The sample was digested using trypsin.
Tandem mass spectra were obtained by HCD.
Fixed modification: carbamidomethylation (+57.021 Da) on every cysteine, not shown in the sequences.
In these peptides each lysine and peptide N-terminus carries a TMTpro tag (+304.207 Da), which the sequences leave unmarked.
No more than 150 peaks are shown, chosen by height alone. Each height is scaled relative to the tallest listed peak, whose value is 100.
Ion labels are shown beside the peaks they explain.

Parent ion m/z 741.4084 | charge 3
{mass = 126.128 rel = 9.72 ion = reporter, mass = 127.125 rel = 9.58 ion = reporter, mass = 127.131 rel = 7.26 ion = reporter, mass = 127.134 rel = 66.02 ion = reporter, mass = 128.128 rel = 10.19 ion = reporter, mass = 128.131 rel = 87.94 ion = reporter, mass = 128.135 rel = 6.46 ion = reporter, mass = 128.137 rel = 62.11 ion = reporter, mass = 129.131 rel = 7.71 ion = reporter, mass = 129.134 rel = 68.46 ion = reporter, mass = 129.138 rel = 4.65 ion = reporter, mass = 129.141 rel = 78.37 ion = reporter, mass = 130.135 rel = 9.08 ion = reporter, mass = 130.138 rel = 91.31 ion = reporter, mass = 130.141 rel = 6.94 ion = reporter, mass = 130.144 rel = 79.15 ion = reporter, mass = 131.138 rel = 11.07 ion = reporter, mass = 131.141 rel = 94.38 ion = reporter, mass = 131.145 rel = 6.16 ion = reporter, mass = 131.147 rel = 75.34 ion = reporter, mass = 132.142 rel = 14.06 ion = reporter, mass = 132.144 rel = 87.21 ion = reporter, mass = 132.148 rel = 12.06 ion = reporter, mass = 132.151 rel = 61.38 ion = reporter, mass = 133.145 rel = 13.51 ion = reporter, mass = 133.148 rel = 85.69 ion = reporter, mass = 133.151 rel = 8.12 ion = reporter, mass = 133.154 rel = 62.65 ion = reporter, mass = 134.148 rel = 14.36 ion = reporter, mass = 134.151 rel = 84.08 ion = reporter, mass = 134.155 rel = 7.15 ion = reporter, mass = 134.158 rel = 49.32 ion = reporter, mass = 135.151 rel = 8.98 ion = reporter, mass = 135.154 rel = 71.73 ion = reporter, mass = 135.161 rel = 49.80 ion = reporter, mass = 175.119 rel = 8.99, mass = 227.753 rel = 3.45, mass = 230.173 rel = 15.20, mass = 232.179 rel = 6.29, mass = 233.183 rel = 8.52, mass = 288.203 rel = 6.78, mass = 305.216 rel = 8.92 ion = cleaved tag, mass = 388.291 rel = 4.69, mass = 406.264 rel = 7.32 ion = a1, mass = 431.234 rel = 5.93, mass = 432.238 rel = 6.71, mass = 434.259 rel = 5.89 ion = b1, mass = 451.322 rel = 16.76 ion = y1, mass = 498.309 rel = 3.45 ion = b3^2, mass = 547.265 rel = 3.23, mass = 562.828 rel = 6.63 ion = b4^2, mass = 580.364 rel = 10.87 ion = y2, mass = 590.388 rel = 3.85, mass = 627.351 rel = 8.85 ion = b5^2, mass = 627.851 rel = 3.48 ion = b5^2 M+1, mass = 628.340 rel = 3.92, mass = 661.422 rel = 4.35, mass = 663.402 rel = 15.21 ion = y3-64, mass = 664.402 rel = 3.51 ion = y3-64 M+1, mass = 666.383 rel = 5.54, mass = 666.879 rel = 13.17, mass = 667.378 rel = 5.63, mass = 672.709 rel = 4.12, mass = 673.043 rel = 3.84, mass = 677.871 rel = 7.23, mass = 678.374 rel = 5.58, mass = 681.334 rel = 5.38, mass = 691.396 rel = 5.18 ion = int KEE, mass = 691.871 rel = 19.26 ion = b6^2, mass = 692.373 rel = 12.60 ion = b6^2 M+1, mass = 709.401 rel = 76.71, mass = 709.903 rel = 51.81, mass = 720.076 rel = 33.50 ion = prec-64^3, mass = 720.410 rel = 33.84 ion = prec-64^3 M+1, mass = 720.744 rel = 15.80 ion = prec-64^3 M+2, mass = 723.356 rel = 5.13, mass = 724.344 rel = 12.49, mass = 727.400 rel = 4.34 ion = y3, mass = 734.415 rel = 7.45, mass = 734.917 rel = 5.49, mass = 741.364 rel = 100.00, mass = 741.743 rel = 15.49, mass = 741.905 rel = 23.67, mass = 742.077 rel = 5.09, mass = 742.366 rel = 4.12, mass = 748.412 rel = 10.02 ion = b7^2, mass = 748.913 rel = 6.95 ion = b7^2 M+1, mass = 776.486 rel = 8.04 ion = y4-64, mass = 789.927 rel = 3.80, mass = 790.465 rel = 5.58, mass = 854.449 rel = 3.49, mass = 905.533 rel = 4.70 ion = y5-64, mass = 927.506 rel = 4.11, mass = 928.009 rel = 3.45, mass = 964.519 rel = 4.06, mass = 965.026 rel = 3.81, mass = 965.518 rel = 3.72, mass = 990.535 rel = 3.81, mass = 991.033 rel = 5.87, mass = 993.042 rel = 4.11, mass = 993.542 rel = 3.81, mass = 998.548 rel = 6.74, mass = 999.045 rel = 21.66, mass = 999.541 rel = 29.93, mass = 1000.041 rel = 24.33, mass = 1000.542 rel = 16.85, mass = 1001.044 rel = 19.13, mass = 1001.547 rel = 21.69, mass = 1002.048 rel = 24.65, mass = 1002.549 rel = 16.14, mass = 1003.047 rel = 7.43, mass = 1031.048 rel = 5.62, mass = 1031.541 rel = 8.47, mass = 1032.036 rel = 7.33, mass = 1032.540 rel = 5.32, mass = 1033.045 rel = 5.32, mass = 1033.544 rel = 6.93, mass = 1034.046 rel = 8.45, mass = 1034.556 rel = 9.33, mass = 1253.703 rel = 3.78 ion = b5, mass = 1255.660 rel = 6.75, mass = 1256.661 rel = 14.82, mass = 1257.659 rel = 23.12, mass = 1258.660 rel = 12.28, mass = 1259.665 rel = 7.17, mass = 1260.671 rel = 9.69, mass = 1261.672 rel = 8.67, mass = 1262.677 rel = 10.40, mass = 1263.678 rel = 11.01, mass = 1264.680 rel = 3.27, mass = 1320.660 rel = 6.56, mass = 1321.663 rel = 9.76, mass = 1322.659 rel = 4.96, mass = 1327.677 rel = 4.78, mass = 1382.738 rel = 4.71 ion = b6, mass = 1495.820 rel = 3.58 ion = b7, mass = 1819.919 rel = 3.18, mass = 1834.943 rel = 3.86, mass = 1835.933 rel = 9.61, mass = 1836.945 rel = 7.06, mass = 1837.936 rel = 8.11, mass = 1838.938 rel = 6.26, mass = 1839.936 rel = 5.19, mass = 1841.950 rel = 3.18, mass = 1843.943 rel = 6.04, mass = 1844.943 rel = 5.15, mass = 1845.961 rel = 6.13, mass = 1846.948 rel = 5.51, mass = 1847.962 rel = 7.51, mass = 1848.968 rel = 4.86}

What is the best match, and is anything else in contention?
EKEEEELM[+15.9949]EK
Confidence: secure

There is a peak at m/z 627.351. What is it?
mz=627.351; ion=b5^2; description=the first 5 residues (EKEEE), charge 2+